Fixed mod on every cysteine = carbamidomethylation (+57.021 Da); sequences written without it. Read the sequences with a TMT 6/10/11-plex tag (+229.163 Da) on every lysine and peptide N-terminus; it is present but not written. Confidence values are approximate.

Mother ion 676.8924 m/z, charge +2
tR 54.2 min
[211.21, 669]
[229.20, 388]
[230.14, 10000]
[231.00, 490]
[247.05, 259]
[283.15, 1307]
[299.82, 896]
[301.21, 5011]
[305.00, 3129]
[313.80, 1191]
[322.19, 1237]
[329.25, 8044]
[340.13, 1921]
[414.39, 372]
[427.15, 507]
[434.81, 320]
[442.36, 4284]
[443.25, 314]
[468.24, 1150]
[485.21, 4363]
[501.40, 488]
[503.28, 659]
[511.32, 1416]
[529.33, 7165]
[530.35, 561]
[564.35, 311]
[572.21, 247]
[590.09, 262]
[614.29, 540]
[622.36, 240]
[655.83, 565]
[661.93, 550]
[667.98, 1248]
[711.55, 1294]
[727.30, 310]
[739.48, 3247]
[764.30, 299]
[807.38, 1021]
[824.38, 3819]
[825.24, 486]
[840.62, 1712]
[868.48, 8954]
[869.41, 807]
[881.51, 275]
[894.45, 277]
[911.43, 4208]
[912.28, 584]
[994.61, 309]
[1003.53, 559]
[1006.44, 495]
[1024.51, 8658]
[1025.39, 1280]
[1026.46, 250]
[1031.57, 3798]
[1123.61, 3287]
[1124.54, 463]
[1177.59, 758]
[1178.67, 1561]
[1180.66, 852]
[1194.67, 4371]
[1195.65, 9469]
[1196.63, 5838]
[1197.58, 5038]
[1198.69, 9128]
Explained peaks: 322.19 [y2 +FR]; 485.21 [y3 +Y]; 614.29 [y4 +E]; 727.30 [y5 +L]; 824.38 [y6 +P]; 911.43 [y7 +S]; 1024.51 [y8 +L]; 329.25 [b1 +V]; 442.36 [b2 +L]; 529.33 [b3 +S]; 739.48 [b5 +PL]; 868.48 [b6 +E]; 1031.57 [b7 +Y]; 1178.67 [b8 +F]; 468.24 [y3-NH3]; 807.38 [y6-NH3]; 894.45 [y7-NH3]; 1006.44 [y8-H2O]; 511.32 [b3-H2O]; 301.21 [a1]; 414.39 [a2]; 501.40 [a3]; 711.55 [a5]; 1003.53 [a7]; 667.98 [precursor-H2O++]; 443.25 [b2 13C]; 530.35 [b3 13C]; 825.24 [y6 13C]; 869.41 [b6 13C]; 912.28 [y7 13C]; 1025.39 [y8 13C]
Candidate: VLSPLEYFR
Match confidence: very strong
Mods: only the fixed ones
Theoretical neutral mass: 1351.7703 Da
Intensity explained: 54%
Protein match: Mucin-2 (Fcgbp, E9Q9C6)
Residues: 2244-2252
Neutral mass: 1351.770 Da
Residues the ladder does not order: none

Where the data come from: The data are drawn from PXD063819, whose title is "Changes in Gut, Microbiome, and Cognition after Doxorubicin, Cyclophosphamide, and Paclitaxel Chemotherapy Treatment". Material from Mus musculus was analysed. Proteolytic enzyme: trypsin. Mass spectrometer: Orbitrap Eclipse. Fragment tolerance: 0.5 m/z.